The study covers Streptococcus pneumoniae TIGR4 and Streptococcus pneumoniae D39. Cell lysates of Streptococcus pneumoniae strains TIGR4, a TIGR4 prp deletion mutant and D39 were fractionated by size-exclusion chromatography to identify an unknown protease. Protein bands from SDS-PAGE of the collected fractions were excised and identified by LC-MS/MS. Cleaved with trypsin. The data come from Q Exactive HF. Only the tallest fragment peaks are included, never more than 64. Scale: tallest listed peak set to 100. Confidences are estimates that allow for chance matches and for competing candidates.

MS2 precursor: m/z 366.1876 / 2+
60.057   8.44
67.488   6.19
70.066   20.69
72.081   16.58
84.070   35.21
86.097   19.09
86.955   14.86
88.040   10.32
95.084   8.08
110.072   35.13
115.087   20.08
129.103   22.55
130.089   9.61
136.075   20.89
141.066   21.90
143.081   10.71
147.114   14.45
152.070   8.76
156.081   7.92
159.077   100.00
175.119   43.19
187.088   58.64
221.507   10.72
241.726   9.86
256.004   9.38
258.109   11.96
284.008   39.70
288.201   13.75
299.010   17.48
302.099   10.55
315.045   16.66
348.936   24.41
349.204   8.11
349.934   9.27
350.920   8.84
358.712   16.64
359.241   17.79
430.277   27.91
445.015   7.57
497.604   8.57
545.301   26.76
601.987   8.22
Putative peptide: DADAAIR
Conf.: confident, 99%
PTMs: none
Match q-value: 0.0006
From protein: Bifunctional purine biosynthesis protein PurH (purH, Q04N19)
Position in protein: 253-259
Taxon: Streptococcus pneumoniae
Measured neutral mass: 730.361 Da
Order not fixed by the main ion series: D1-A2
Fragment annotation: 86.097 -> imm L/I; 88.040 -> a1; 159.077 -> a2; 175.119 -> y1; 258.109 -> int ADA; 288.201 -> y2; 302.099 -> b3; 359.241 -> y3; 430.277 -> y4; 545.301 -> y5